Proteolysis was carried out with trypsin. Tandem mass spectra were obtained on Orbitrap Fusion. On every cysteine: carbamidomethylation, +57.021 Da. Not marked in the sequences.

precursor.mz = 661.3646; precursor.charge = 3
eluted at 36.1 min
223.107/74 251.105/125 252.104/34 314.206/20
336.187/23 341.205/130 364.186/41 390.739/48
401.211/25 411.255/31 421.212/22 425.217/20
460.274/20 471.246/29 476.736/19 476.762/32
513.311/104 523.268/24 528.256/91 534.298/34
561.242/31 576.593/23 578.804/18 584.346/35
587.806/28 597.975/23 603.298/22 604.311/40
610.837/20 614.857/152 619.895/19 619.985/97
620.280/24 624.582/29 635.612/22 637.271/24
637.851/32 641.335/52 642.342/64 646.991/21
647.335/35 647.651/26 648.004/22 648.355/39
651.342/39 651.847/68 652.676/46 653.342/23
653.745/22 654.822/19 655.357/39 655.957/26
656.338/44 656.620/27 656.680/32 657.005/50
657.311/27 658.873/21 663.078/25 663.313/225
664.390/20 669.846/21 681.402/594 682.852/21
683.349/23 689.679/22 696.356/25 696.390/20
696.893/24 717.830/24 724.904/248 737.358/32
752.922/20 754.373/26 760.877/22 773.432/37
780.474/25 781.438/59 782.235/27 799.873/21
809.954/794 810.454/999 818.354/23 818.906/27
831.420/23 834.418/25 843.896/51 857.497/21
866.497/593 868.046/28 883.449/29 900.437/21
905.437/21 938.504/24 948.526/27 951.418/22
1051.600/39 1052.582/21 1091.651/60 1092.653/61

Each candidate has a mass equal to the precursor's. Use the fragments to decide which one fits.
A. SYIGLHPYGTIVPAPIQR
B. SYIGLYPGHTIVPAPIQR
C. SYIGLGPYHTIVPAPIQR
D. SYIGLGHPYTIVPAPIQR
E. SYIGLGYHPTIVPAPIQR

The answer is E.

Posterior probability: 99%
Explained peaks: y4 at 513.311; y5 at 584.346; y6 at 681.402; y6++ at 341.205; y7 at 780.474; y7++ at 390.739; y10 at 1091.651; y11++ at 614.857; y12++ at 696.390; y13++ at 724.904; y14++ at 781.438; y15++ at 809.954; y16++ at 866.497; b2 at 251.105; b3 at 364.186; b4 at 421.212; b5 at 534.298; b7 at 754.373; b12++ at 651.342; y16-H2O++ at 857.497; b12-H2O++ at 642.342; a2 at 223.107; a3 at 336.187; parent-H2O+++ at 655.357; internal-TIV at 314.206; y12++ isotope at 696.893; y15++ isotope at 810.454; y10 isotope at 1092.653